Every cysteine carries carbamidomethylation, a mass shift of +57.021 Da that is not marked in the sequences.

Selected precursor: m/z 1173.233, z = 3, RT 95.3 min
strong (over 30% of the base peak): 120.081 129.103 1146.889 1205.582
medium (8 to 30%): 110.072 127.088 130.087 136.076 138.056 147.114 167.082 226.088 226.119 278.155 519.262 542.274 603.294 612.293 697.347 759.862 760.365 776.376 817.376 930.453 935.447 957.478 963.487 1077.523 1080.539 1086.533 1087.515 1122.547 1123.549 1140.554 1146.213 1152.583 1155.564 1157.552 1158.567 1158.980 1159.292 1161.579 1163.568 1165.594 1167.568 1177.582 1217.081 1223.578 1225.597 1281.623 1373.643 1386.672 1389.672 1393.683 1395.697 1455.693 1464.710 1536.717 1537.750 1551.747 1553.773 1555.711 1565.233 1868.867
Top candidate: (+26.02)-FRCPETLFQPSFIGMESAGIHETTYNSIMK
How sure: 65%
Peaks accounted for: immonium H at 110.072, immonium F at 120.081, y_1-H2O+ at 129.103, y_1-NH3+ at 130.087, immonium Y at 136.076, y_1+ at 147.114, internal QP at 226.119, y_2+ at 278.155, b_9++ at 603.294, y_10++ at 612.293, y_12++ at 697.347, b_12-H2O++ at 759.862, b_12-NH3++ at 760.365, y_14++ at 776.376, b_6+ at 817.376, b_7+ at 930.453, y_8+ at 957.478, b_8+ at 1077.523, y_9+ at 1086.533, parent-NH3+++ at 1167.568, a_9+ at 1177.582, b_9+ at 1205.582, y_10+ at 1223.578, b_24-NH3++ at 1373.643, b_11+ at 1389.672, y_12+ at 1393.683, y_13+ at 1464.710, y_14+ at 1551.747, b_27-NH3++ at 1555.711, y_17+ at 1868.867

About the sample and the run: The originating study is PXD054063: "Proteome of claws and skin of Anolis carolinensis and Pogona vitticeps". Species in the dataset: Anolis carolinensis and Pogona vitticeps. The study tests whether genes linked to claws (hair keratin homologs and epidermal differentiation complex genes EDYM1 and EDCCs) are expressed as proteins in lizard claws. Claws or claw-bearing toes and skin of the green anole and bearded dragon were compared by shotgun proteomics. Recorded for this sample: material: back skin. The enzyme used for digestion was trypsin. The mass spectrometer used was Orbitrap Exploris 480, with HCD as the fragmentation method.